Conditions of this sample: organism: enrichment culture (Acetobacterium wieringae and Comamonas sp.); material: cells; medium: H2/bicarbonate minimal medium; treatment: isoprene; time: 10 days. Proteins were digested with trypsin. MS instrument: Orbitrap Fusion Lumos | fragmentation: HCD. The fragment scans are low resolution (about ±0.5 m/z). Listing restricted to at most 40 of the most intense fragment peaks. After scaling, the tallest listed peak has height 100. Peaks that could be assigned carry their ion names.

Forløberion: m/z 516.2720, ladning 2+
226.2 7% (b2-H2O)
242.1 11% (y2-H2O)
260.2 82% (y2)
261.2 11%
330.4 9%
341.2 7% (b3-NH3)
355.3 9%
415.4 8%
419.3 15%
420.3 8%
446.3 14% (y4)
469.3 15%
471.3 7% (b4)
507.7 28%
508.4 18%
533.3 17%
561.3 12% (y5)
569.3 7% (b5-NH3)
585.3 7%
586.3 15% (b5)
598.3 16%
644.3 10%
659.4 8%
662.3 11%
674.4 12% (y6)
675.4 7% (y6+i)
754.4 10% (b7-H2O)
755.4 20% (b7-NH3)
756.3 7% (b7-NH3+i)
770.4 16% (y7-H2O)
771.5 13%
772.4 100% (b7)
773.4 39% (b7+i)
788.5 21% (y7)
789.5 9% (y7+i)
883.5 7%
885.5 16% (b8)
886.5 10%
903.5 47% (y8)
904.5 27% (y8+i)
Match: KDNLDADIK (0.99)
Modified residues: none
Molecular formula: C43H74N12O17
Calculated mass: 1030.5295 Da
Explained intensity: 69%
Backbone bonds with an ion: 7 of 8
Precursor neutral mass: 1030.529 Da
Order not fixed by the main ion series: A6-D7